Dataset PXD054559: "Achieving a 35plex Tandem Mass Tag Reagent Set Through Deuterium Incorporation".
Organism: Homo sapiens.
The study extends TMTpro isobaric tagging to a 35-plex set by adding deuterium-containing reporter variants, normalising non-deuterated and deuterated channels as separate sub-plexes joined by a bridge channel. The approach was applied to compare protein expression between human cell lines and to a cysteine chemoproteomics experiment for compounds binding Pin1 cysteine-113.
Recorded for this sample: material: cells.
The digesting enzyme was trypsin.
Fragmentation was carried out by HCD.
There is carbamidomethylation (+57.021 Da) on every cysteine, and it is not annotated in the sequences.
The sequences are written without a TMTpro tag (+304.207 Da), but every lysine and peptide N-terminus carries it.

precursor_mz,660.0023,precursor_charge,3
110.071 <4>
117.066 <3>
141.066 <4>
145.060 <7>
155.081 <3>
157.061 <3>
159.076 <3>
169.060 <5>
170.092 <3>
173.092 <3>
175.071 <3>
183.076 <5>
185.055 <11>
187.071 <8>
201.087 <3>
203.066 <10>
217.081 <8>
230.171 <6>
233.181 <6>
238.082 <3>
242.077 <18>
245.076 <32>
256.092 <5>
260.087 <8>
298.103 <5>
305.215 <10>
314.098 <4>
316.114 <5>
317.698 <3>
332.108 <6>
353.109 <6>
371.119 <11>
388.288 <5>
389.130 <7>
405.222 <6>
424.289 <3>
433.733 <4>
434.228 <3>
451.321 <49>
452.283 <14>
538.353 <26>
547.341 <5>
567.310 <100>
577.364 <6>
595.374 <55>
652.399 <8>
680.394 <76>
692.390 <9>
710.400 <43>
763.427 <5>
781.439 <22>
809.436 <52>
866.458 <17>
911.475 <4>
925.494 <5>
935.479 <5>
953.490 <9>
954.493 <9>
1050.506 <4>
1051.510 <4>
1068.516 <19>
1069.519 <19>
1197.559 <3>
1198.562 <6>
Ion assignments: y1 +K at 451.321; y2 +S at 538.353; y3 +G at 595.374; y4 +D at 710.400; y5 +A at 781.439; b1 +F at 452.283; b2 +D at 567.310; b3 +I at 680.394; b4 +E at 809.436; b5 +G at 866.458; b6 +S at 953.490; b7 +D at 1068.516; b8 +E at 1197.559; y3-H2O at 577.364; y4-H2O at 692.390; y5-H2O at 763.427; b6-H2O at 935.479; b7-H2O at 1050.506; a1 at 424.289; a3 at 652.399; a6 at 925.494; internal GS-CO at 117.066; internal GS at 145.060; internal EG-CO at 159.076; internal EG-H2O at 169.060; internal EA-CO at 173.092; internal SD-CO at 175.071; internal EA-H2O at 183.076; internal SD-H2O at 185.055; internal EG at 187.071; internal EA at 201.087; internal SD at 203.066; internal DE-CO at 217.081; internal GSD-H2O at 242.077; internal DE at 245.076; internal GSD at 260.087; internal DEA-H2O at 298.103; internal SDE-H2O at 314.098; internal DEA at 316.114; internal SDE at 332.108; internal EGSD at 389.130; whole tag at 305.215; b6 isotope at 954.493; b7-H2O isotope at 1051.510; b7 isotope at 1069.519
ID: FDIEGSDEADGSK
Chance of being right: 99%
Modified residues: only the fixed ones; Formula: C72[13C]14H134N16[15N]4O32; Calculated monoisotopic mass: 1976.9824 Da; Precursor error: +1.3 ppm; Intensity explained: 89%; Bond coverage: 12 of 12; Protein match: Retinoblastoma-associated protein (RB1, P06400); Location: 877-889; Organism: Homo sapiens